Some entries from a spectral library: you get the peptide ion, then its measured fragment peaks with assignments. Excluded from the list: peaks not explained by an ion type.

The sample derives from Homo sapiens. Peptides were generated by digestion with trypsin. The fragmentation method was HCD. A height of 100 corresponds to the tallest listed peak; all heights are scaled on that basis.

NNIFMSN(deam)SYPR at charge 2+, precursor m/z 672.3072
175.119,"10.68" "y1+"
201.098,"6.45" "a2+"
212.066,"17.42" "b2-NH3+"
229.093,"69.58" "b2+"
255.144,"7.34" "y2-NH3+"
272.172,"11.63" "y2+"
325.149,"9.30" "b3-NH3+"
342.177,"34.47" "b3+"
522.265,"22.92" "y4+"
637.294,"7.67" "y5+"
724.326,"33.03" "y6+"
855.365,"43.07" "y7+"
1002.434,"100.00" "y8+"
1115.519,"22.78" "y9+"
Certainty: confident, 99%

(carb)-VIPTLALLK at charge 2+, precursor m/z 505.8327
115.087,"55.62" "a1+"
129.102,"8.89" "y1-H2O+"
130.086,"3.78" "y1-NH3+"
143.081,"94.48" "b1+"
147.113,"13.06" "y1+"
157.133,"1.04" "internal-LA-CO"
171.112,"8.61" "internal-PT-CO"
181.097,"4.59" "internal-PT-H2O"
183.150,"1.09" "internal-IP-CO"
185.128,"2.45" "internal-LA"
197.128,"1.31" "internal-TL-H2O"
199.107,"12.03" "internal-PT"
199.180,"3.49" "internal-LL-CO"
211.144,"3.41" "internal-IP"
215.138,"2.38" "internal-TL"
227.175,"1.42" "internal-LL"
228.170,"3.84" "a2+"
256.165,"12.07" "b2+"
260.196,"7.20" "y2+"
286.175,"1.31" "internal-TLA"
294.180,"7.87" "internal-IPT-H2O"
298.211,"6.23" "internal-LAL"
312.191,"10.23" "internal-IPT"
373.280,"10.08" "y3+"
378.254,"68.12" "y7++"
383.228,"32.74" "internal-PTLA"
399.258,"2.72" "internal-TLAL"
411.295,"3.34" "internal-LALL"
444.316,"8.97" "y4+"
496.311,"28.00" "internal-PTLAL"
557.400,"16.44" "y5+"
609.395,"11.43" "internal-PTLALL"
640.436,"1.27" "y6-H2O+"
658.447,"21.22" "y6+"
737.487,"4.44" "y7-H2O+"
755.500,"100.00" "y7+"
868.588,"5.91" "y8+"
Certainty: confident, 99%

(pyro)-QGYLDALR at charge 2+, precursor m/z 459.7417
136.077,"47.49" "imm. Y"
157.135,"1.09" "internal-AL-CO"
158.094,"2.34" "y1-NH3+"
169.062,"4.57" "b2+"
175.120,"20.46" "y1+"
185.130,"1.09" "internal-AL"
187.073,"1.25" "internal-DA"
201.125,"1.41" "internal-LD-CO"
229.120,"2.84" "internal-LD"
249.162,"10.38" "internal-YL-CO"
271.179,"3.56" "y2-NH3+"
277.157,"2.21" "internal-YL"
288.205,"11.40" "y2+"
294.181,"1.28" "y5++"
300.158,"2.88" "internal-LDA"
304.132,"10.60" "a3+"
332.127,"5.88" "b3+"
342.216,"1.52" "y3-NH3+"
359.243,"47.83" "y3+"
392.185,"2.59" "internal-YLD"
417.217,"4.82" "a4+"
445.208,"2.83" "b4+"
456.260,"4.59" "y4-H2O+"
457.245,"3.19" "y4-NH3+"
474.271,"100.00" "y4+"
560.240,"4.08" "b5+"
569.346,"2.40" "y5-H2O+"
587.356,"28.88" "y5+"
750.421,"4.14" "y6+"
Certainty: confident, 99%

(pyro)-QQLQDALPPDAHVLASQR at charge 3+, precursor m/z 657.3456
158.094,"1.55" "y1-NH3+"
175.120,"1.89" "y1+"
187.073,"1.25" "internal-DA"
212.105,"1.09" "a2+"
240.100,"6.18" "b2+"
242.152,"5.97" "internal-QL"
244.095,"4.16" "internal-QD"
310.142,"2.71" "internal-PPD"
315.132,"4.25" "internal-QDA"
325.190,"3.06" "a3+"
353.185,"10.38" "b3+"
357.180,"6.38" "internal-LQD"
370.212,"2.35" "internal-QLQ"
381.180,"1.79" "internal-PPDA"
390.212,"1.44" "y3+"
405.737,"1.34" "y7++"
421.186,"1.29" "internal-PDAH"
428.219,"2.35" "internal-LQDA"
441.255,"2.46" "y8++"
461.251,"2.51" "y4+"
481.245,"4.09" "b4+"
498.770,"1.75" "y9++"
518.237,"1.39" "internal-PPDAH"
520.253,"1.17" "internal-PDAHV"
547.296,"16.32" "y10++"
574.336,"6.60" "y5+"
579.243,"2.68" "b5-NH3+"
586.818,"2.14" "y11-H2O++"
595.822,"100.00" "y11++"
617.306,"1.46" "internal-PPDAHV"
652.366,"3.62" "y12++"
667.310,"5.35" "b6+"
673.406,"5.34" "y6+"
745.398,"1.46" "y14++"
810.464,"4.39" "y7+"
881.502,"3.74" "y8+"
1093.584,"8.71" "y10+"
1190.638,"6.63" "y11+"
Certainty: confident, 99%

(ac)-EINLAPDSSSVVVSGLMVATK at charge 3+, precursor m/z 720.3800
171.150,"18.42" "internal-VV-CO"
187.108,"12.40" "internal-SV"
199.146,"13.22" "internal-VV"
200.141,"13.09" "internal-IN-CO"
203.122,"13.27" "internal-MV-CO"
213.088,"60.94" "internal-PD"
228.135,"27.71" "internal-IN"
231.116,"14.40" "internal-MV"
248.161,"20.64" "y2+"
257.150,"62.40" "a2+"
258.146,"62.16" "internal-SGL"
267.135,"24.80" "b2-H2O+"
282.110,"16.67" "internal-PDS-H2O"
285.146,"25.05" "b2+"
300.120,"24.49" "internal-PDS"
319.198,"35.52" "y3+"
381.179,"62.89" "b3-H2O+"
399.190,"82.42" "b3+"
418.268,"25.24" "y4+"
494.264,"25.17" "b4-H2O+"
512.272,"27.42" "b4+"
549.308,"22.58" "y5+"
583.308,"34.33" "b5+"
806.444,"100.00" "y8+"
905.509,"96.00" "y9+"
1004.582,"62.40" "y10+"
Certainty: confident, 99%